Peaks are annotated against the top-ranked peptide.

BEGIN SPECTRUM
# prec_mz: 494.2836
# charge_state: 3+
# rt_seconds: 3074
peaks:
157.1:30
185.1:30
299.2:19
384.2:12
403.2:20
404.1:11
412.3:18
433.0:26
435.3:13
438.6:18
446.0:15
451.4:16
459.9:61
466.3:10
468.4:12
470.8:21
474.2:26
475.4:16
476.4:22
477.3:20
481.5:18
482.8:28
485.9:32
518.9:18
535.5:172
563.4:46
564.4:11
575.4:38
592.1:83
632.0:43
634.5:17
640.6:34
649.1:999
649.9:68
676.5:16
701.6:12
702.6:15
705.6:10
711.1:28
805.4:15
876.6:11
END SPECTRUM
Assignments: 185.1 -> b2 | 433.0 -> y12+++ | 459.9 -> b9++ | 470.8 -> y13+++ | 535.5 -> y10++ | 563.4 -> y5 | 564.4 -> y5 13C | 592.1 -> y11++ | 649.1 -> y12++
Likeliest peptide: AINIGHAQLAGFLR, probability 99%
PTMs: none
Calculated monoisotopic mass: 1479.8310 Da
Share of listed intensity explained: 68%
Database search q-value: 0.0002
Neutral mass: 1479.829 Da

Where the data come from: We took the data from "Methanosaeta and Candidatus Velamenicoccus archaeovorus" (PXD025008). Cleavage enzyme: trypsin. Instrument used: LTQ Orbitrap Velos. Fragmentation used: CID. Fragment masses are of low resolution, good to about 0.5 m/z.